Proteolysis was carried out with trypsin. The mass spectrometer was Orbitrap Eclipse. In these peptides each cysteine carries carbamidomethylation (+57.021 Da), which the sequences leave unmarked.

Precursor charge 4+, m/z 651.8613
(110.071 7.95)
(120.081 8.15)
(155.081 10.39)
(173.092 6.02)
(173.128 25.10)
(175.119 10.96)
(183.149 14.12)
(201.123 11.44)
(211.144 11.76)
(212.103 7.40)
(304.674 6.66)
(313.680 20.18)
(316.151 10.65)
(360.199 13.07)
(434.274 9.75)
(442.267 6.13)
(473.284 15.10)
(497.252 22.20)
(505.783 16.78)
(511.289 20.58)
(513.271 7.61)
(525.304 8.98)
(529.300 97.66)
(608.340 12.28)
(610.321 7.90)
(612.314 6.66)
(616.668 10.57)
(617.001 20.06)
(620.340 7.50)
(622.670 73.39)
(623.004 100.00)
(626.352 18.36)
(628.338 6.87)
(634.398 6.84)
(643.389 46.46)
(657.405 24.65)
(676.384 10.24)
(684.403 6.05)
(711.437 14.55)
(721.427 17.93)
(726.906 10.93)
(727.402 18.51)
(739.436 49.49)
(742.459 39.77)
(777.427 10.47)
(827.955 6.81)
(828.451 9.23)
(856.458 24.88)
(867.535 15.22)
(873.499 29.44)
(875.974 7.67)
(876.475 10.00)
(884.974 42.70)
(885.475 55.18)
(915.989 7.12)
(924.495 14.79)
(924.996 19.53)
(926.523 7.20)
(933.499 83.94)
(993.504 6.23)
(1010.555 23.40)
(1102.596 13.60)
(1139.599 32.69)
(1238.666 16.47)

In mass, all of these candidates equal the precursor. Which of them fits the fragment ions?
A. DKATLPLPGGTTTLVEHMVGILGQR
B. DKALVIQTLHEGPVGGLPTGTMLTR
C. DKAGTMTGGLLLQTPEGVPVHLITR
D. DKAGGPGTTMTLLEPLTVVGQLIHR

It is A, DKATLPLPGGTTTLVEHMVGILGQR. Matched b and y fragment ions: 22 for A, 2 for B, 2 for C and 1 for D.

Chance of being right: 99%
Fragment assignments:
- 175.119: y1
- 360.199: y3
- 473.284: y4
- 643.389: y6
- 742.459: y7
- 873.499: y8
- 1010.555: y9
- 505.783: y9^2
- 1139.599: y10
- 1238.666: y11
- 676.384: y12^2
- 726.906: y13^2
- 777.427: y14^2
- 827.955: y15^2
- 856.458: y16^2
- 884.974: y17^2
- 933.499: y18^2
- 622.670: y18^3
- 529.300: b5
- 626.352: b6
- 313.680: b6^2
- 739.436: b7
- 875.974: y17-H2O^2
- 924.495: y18-H2O^2
- 511.289: b5-H2O
- 608.340: b6-H2O
- 304.674: b6-H2O^2
- 721.427: b7-H2O
- 711.437: a7
- 155.081: internal PG
- 173.092: internal AT
- 183.149: internal LP-CO
- 211.144: internal LP
- 212.103: internal PGG
- 110.071: Imm-H
- 623.004: y18^3+i
- 727.402: y13^2+i
- 828.451: y15^2+i
- 876.475: y17-H2O^2+i
- 885.475: y17^2+i
- 924.996: y18-H2O^2+i